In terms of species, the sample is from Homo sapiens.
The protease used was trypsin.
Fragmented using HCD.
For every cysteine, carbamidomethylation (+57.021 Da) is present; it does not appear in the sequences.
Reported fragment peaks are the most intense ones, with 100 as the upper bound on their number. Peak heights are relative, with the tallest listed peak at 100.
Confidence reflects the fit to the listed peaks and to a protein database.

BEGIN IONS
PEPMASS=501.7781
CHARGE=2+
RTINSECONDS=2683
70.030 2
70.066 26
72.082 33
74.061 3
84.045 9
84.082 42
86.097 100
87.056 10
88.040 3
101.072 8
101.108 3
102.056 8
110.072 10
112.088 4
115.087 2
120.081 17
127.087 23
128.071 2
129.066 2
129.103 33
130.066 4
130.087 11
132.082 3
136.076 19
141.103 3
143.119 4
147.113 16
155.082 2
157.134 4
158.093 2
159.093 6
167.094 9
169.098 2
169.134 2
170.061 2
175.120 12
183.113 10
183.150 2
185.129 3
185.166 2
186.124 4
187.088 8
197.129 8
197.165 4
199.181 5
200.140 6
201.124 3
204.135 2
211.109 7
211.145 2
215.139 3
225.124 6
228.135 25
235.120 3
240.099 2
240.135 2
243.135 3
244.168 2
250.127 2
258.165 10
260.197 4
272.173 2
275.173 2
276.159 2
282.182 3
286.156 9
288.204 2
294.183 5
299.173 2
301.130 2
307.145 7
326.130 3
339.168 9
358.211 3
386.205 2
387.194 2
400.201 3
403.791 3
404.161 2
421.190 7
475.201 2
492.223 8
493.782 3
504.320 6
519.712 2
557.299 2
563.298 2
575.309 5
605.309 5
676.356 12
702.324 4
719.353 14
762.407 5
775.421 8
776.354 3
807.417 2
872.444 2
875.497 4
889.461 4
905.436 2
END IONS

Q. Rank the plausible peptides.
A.
- LNVTEDALK: very strong, 99%

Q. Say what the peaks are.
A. 72.082 Imm-V, 74.061 Imm-T, 84.045 Imm-E-H2O, 84.082 Imm-K-NH3, 86.097 Imm-L/I, 87.056 Imm-N, 88.040 Imm-D, 101.108 Imm-K, 102.056 Imm-E, 129.103 y1-H2O, 130.087 y1-NH3, 147.113 y1, 200.140 a2, 211.109 b2-NH3, 228.135 b2, 260.197 y2, 557.299 b5, 575.309 y5, 676.356 y6, 775.421 y7, 872.444 y8-NH3, 889.461 y8

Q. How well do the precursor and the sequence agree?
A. The m/z calculates to 501.7769, so the error is +2.3 ppm.

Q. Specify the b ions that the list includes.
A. b2 and b5.

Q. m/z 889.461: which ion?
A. m/z 889.461 is y8: the last 8 residues (NVTEDALK), charge 1+.